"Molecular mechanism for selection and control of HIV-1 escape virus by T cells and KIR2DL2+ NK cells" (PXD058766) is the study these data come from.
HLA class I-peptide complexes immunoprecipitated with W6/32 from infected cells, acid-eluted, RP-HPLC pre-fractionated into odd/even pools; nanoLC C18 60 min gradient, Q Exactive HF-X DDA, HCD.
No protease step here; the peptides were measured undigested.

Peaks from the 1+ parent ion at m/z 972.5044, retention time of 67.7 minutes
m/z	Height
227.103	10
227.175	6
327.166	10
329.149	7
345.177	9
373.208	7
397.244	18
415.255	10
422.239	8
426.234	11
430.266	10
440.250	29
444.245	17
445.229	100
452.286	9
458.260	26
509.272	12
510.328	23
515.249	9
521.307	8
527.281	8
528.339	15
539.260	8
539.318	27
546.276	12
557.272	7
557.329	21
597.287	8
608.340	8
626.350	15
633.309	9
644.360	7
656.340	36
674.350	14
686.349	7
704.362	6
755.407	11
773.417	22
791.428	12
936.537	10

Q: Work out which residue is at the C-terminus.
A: Tyrosine (Y)

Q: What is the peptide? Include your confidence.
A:
1. TDKLVSFY (prob. 90%)

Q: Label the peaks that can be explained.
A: 329.149 -> y2; 345.177 -> b3; 430.266 -> a4; 440.250 -> b4-H2O; 458.260 -> b4; 515.249 -> y4; 539.318 -> b5-H2O; 557.329 -> b5; 626.350 -> b6-H2O; 644.360 -> b6; 773.417 -> b7-H2O; 791.428 -> b7

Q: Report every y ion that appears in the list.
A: y2 and y4.

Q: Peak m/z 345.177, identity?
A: Ion b3 is the peak at m/z 345.177: the first 3 residues (TDK), charge 1+.

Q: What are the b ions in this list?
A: b3, b4, b5, b6 and b7.